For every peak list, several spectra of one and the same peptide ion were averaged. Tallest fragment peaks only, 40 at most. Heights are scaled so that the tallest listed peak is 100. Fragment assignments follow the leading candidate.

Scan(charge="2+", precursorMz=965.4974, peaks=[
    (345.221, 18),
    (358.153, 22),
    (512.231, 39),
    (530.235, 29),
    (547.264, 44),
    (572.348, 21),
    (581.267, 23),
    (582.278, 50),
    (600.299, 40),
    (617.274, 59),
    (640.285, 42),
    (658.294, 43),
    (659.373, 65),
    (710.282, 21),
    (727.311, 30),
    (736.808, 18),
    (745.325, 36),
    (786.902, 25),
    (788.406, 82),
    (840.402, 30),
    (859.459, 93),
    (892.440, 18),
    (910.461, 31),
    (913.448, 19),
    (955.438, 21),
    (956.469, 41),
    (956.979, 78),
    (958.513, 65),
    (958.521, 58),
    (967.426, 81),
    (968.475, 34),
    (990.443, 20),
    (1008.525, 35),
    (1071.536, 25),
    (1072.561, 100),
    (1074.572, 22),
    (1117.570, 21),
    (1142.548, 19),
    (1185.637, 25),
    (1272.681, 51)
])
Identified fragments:
y3: 345.221
y5: 572.348
y6: 659.373
y7: 788.406
y8: 859.459
y9: 958.521
y10: 1072.561
y11: 1185.637
y12: 1272.681
y15(2+): 786.902
b3: 358.153
b5: 530.235
b6: 658.294
b7: 745.325
b10: 1071.536
b11: 1142.548
b5-H2O: 512.231
b6-H2O: 640.285
b7-H2O: 727.311
b8-H2O: 840.402
b9-NH3: 955.438
p-H2O(2+): 956.469
p-NH3(2+): 956.979
Peptide candidates:
* LEDATQSLNVAESNLAVR (99%)
Order taken from the database: L1-D3, A4-T5, N14-L15, A16-R18

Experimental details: The sample was obtained from Zea mays. These are CID spectra.